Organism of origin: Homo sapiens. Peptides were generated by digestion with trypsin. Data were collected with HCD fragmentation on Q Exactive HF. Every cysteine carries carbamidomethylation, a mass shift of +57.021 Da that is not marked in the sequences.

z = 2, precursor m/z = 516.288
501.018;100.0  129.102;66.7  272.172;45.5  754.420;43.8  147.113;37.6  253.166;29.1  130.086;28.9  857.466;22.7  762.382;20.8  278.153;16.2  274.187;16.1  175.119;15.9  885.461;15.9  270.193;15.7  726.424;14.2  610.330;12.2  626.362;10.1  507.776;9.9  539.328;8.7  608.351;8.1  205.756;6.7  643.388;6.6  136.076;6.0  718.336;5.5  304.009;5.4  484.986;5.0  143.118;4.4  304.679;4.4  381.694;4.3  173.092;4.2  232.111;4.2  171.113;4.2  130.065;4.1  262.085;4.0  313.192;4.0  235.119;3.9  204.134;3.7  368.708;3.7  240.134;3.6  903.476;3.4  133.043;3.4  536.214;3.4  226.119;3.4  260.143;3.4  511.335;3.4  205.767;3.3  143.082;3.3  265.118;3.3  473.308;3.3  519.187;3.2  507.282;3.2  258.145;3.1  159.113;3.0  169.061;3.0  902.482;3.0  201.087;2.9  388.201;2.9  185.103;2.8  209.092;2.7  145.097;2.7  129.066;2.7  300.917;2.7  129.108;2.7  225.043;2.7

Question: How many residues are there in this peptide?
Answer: Length: 9 residues.

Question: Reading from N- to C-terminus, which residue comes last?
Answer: K = lysine.

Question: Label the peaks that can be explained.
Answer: y1 = 147.113, y2 = 278.153, y7 = 762.382, y7^2 = 381.694, b2 = 270.193, b5 = 539.328, b6 = 626.362, b7 = 754.420, b8 = 885.461, y1-H2O = 129.102, y1-NH3 = 130.086, y2-H2O = 260.143, y3-H2O = 388.201, b2-NH3 = 253.166, b6-H2O = 608.351, b6-H2O^2 = 304.679, b7-H2O^2 = 368.708, a5 = 511.335, a7 = 726.424, a8 = 857.466, prec-H2O^2 = 507.282, prec-NH3^2 = 507.776

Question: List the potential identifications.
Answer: {"IRPTASQMK": "very strong, 99%"}

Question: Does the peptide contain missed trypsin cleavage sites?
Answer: No missed cleavages.

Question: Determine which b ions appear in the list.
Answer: b2, b5, b6, b7 and b8.

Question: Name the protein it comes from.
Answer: NACHT, LRR and PYD domains-containing protein 11 (NLRP11, P59045), residues 609 to 617.